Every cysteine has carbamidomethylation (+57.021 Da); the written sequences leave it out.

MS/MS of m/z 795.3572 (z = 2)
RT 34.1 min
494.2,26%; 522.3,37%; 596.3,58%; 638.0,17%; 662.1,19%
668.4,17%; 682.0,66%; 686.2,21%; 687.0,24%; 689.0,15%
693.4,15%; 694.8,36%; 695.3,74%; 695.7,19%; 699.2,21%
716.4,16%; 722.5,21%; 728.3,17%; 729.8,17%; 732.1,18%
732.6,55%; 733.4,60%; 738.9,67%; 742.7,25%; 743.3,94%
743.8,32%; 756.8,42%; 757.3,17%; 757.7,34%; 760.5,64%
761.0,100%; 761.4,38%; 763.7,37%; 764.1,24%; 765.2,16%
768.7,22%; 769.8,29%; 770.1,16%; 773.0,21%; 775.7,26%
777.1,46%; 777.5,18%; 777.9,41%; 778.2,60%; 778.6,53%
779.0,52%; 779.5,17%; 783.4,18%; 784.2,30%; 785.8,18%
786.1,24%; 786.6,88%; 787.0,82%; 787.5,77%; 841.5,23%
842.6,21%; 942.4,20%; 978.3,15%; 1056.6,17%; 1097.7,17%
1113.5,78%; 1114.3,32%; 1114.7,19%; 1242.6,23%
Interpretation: SNFQGNTNMYGSAAK, very likely
Modified residues: none; Backbone bonds with an ion: 6 of 14; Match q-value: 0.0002; Precursor neutral mass: 1588.700 Da; Order taken from the database: S1-N2, F3-Q4, N8-M9, Y10-K15
Interpreted peaks:
ion	m/z
y6	596.3
y13^2	694.8
parent-H2O^2	786.6
y8	841.5
y9	942.4
y10	1056.6
y11	1113.5
y11 13C	1114.3

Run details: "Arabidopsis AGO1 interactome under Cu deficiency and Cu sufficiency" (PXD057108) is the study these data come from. Derived from Arabidopsis thaliana. Recorded for this sample: strain: Col-0; material: seedlings; time: 12 days growth; extract: Strep-Tactin affinity purification of TST-AGO1 complexes. For digestion, trypsin was used. Spectra from Orbitrap Fusion, fragmentation method CID. Fragment tolerance: 0.5 m/z.